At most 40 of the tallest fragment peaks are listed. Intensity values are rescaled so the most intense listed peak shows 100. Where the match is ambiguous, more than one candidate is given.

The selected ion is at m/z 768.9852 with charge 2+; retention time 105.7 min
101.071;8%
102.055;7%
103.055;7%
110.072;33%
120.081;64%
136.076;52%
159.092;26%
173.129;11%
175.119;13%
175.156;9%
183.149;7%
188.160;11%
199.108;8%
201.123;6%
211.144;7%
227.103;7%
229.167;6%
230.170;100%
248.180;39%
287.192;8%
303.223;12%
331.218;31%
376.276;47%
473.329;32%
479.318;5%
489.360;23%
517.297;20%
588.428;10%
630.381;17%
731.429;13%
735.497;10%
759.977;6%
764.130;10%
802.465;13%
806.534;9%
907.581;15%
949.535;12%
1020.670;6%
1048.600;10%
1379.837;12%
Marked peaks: cleaved tag (230.170), imm. F (120.081), y1 (376.276), b1 (331.218), imm. W (159.092), y2 (489.360), b2 (517.297), b3 (630.381), y6 (907.581), b4 (731.429), b5 (802.465), b6 (949.535), a1 (303.223), y4 (735.497), b7 (1048.600), y3 (588.428), y5 (806.534), y7 (1020.670), parent-H2O^2+ (759.977)
Hits: {"(tmt)-TWLTAFVLK(tmt)": "99%"}
Mods: a TMT 6/10/11-plex tag on the N-terminus and a TMT 6/10/11-plex tag on K9
Theoretical neutral mass: 1535.9481 Da
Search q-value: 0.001
Cleavage: one end was not made by the enzyme
Order taken from the database: none

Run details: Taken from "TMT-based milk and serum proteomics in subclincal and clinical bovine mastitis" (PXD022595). The sample comes from Bos taurus. Sample details: material: serum. Cleaved with trypsin. Analysis was carried out on Q Exactive.